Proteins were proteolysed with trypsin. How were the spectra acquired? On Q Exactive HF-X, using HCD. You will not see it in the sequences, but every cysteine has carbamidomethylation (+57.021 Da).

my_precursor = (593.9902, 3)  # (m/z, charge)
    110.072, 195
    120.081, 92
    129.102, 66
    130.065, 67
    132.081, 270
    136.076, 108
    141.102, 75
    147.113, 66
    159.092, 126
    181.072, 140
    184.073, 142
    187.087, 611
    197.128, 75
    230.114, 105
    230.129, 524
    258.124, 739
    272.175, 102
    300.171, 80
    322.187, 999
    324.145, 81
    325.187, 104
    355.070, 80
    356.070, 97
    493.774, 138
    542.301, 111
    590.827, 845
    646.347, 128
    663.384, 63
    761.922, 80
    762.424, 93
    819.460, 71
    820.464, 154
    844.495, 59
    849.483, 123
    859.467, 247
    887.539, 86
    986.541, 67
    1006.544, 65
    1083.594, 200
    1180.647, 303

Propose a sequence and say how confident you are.
1. AWLTQPPHSVLLDFR, 99%

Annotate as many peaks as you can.
y2 322.19
y5 663.38
y7 849.48
y8 986.54
y8++ 493.77
y9 1083.59
y9++ 542.30
y10 1180.65
y10++ 590.83
y13++ 761.92
b2 258.12
a2 230.13
internal TQ 230.11
internal WL-CO 272.18
internal WL 300.17
immonium H 110.07
immonium F 120.08
immonium W 159.09
y13++ isotope 762.42

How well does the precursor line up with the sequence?
The error is +1.1 ppm, given a calculated m/z of 593.9895.

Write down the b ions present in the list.
b2.

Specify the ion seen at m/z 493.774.
m/z 493.774 is labelled y8++, which refers to the last 8 residues (HSVLLDFR), charge 2+.

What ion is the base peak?
The identity of the m/z 322.187 peak is y2: the last 2 residues (FR), charge 1+.